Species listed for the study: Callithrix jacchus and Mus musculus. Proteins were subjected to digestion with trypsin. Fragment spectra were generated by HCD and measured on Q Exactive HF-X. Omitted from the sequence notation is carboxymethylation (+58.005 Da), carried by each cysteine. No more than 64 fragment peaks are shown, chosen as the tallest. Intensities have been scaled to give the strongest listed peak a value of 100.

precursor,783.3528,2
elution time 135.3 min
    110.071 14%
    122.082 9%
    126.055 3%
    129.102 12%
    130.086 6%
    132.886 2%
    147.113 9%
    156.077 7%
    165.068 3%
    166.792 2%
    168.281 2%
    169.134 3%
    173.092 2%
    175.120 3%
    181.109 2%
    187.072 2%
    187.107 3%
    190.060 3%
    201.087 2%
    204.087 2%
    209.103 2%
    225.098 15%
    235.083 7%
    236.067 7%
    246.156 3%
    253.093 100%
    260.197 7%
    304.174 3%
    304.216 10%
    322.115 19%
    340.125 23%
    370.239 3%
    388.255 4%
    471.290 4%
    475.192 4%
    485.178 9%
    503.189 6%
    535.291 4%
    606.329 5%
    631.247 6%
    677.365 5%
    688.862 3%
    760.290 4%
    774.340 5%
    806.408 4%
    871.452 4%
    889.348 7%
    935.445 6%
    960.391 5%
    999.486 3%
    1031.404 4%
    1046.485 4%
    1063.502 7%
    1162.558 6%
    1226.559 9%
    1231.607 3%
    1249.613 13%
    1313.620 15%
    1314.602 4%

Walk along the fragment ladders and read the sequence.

The precursor m/z of 783.3528 at charge 2+ translates to a neutral mass of 1564.691 Da.

y series read C-terminus first; origin at water plus a proton (19.018):
y1 147.113: +128.095 = K
y2 260.197: +113.084 = L/I
y3 388.255: +128.058 = Q
y4 535.291: +147.036 = M(+15.99)
y5 606.329: +71.038 = A
y6 677.365: +71.036 = A
y7 806.408: +129.043 = E
y8 935.445: +129.037 = E
y9 1063.502: +128.057 = Q
y10 1226.559: +163.057 = Y
Step from the final y ion to the whole peptide (MH+): 339.14 = a gap (residues unknown)

The b series goes from the N-terminus, and its starting value is a proton (1.007):
b2 253.093: +252.086 = a gap (could be D + H, in either order)
b3 340.125: +87.032 = S
b4 503.189: +163.064 = Y
b5 631.247: +128.058 = Q
b6 760.290: +129.043 = E
b? 1031.404: +271.114 = a gap (could be D + R, in either order)

Sequence with mass gaps: (252.086 Da)SYQEEAAM(ox)QLK. Any L could be I.

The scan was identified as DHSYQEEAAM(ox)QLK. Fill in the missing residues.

DH weighs 252.086, for the gap of 252.086.
Calculated mass 1564.683 Da; observed 1564.691 Da.

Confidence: 99%
Annotation:
imm. H 110.071
y1-H2O 129.102
y1-NH3 130.086
y1 147.113
internal EA-CO 173.092
internal EA 201.087
a2 225.098
b2-H2O 235.083
b2 253.093
y2 260.197
b3-H2O 322.115
b3 340.125
y3 388.255
y4-CH4SO 471.290
a4 475.192
b4-H2O 485.178
b4 503.189
y4 535.291
y5 606.329
b5 631.247
y6 677.365
b6 760.290
p-H2O^2 774.340
y7 806.408
y8-CH4SO 871.452
y8 935.445
b9 1031.404
y9-NH3 1046.485
y9 1063.502
y10 1226.559
y11-CH4SO 1249.613